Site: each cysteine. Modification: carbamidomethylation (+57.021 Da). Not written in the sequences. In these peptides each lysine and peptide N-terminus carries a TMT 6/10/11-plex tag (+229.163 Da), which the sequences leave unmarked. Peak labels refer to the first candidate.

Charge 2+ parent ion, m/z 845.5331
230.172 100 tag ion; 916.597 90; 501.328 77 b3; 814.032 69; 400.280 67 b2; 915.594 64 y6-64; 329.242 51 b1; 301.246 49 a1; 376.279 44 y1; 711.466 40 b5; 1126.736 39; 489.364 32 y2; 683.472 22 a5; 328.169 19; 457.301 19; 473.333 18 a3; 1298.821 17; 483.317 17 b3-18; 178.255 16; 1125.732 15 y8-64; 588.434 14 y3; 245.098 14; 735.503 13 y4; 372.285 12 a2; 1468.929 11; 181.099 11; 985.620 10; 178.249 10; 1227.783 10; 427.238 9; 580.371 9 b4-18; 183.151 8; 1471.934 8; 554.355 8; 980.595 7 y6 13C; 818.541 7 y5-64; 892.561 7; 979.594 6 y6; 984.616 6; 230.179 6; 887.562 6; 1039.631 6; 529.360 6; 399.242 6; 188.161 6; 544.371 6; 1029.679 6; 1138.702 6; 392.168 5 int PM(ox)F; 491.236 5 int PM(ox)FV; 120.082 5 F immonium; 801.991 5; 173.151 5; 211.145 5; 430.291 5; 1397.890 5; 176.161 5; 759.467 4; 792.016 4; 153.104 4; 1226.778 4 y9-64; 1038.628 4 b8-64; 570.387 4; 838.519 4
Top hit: VATPIPM(ox)FVLK (confidence 99%)
Modifications: oxidation on M7
Formula: C75[13C]8H138N14[15N]2O18S
Calculated monoisotopic mass: 1689.0305 Da
Share of listed intensity explained: 59%
Cleavages seen: 8 of 10
Precursor neutral mass: 1689.052 Da
Order not shown by the fragments: P4-I5, P6-M7

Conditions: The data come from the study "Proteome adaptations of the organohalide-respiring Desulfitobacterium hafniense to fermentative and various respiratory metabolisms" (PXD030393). The sample was sourced from Desulfitobacterium hafniense DCB-2. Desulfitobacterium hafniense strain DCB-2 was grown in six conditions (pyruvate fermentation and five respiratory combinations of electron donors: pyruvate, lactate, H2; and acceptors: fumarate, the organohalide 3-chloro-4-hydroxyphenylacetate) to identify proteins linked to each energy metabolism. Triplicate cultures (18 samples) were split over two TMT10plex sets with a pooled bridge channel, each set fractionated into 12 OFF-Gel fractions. Conditions of this sample: strain: DCB-2; material: cells; extract: OFF-Gel peptide fraction; fraction: 12. Digestion of the proteins employed trypsin. These are HCD spectra acquired on Orbitrap Fusion Lumos.